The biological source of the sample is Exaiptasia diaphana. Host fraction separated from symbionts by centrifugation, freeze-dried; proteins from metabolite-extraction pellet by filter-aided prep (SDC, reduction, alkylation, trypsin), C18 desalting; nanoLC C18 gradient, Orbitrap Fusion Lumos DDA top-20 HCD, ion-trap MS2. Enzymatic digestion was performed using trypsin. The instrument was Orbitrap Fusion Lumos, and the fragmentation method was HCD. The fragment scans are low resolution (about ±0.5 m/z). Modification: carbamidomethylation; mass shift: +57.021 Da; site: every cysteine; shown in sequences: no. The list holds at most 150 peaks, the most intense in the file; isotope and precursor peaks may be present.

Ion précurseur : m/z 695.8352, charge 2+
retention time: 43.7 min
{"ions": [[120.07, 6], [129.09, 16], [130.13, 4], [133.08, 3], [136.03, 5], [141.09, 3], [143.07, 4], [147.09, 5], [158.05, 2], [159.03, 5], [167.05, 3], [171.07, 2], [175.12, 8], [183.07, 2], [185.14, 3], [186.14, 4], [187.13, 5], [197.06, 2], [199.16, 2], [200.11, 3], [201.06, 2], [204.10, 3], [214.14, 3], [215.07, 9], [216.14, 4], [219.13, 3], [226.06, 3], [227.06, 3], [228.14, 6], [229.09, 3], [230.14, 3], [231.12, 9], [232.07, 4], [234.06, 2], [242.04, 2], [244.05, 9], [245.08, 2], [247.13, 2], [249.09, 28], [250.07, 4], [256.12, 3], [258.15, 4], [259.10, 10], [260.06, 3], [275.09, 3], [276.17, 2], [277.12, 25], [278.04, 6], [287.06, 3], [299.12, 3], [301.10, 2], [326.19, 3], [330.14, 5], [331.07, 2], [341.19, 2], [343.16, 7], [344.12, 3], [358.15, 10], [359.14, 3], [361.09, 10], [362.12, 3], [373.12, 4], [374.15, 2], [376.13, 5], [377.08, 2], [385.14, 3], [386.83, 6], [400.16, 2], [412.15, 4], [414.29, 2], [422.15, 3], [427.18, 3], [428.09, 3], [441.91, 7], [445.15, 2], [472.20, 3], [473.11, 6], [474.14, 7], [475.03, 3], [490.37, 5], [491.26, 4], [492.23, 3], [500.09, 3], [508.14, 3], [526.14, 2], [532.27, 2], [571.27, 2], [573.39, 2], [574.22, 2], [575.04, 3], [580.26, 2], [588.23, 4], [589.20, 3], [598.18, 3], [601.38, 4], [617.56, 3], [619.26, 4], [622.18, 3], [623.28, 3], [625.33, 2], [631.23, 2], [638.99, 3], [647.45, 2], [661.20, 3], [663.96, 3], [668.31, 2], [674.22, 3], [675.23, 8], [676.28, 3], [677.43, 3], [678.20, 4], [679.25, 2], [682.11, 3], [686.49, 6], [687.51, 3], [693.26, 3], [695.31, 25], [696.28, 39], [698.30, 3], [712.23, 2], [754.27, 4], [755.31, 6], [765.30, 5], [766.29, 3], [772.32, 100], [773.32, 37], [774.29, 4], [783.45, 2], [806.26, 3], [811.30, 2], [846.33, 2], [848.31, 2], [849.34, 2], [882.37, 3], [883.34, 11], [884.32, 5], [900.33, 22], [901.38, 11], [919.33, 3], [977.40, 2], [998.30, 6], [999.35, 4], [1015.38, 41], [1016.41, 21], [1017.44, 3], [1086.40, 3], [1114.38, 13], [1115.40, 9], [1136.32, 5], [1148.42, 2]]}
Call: EFVDQPSNIGER
Match confidence: 0.98
Other possibilities: none
Mods: none | Calculated monoisotopic mass: 1389.6525 Da | Precursor mass error: +2.4 ppm | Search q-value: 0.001 | Source protein: Uncharacterized protein (A0A913X305) | Neutral mass: 1389.656 Da | Residues the ladder does not order: E1-F2, G10-E11
Ion assignments: 175.12 -> y1 | 361.09 -> y3 | 474.14 -> y4 | 588.23 -> y5 | 675.23 -> y6 | 772.32 -> y7 | 900.33 -> y8 | 1015.38 -> y9 | 1114.38 -> y10 | 277.12 -> b2 | 376.13 -> b3 | 619.26 -> b5 | 158.05 -> y1-NH3 | 287.06 -> y2-NH3 | 754.27 -> y7-H2O | 755.31 -> y7-NH3 | 882.37 -> y8-H2O | 883.34 -> y8-NH3 | 259.10 -> b2-H2O | 358.15 -> b3-H2O | 473.11 -> b4-H2O | 249.09 -> a2 | 120.07 -> imm(F) | 359.14 -> b3-H2O iso1 | 362.12 -> y3 iso1 | 475.03 -> y4 iso1 | 676.28 -> y6 iso1 | 773.32 -> y7 iso1 | 884.32 -> y8-NH3 iso1 | 901.38 -> y8 iso1 | 1016.41 -> y9 iso1 | 1115.40 -> y10 iso1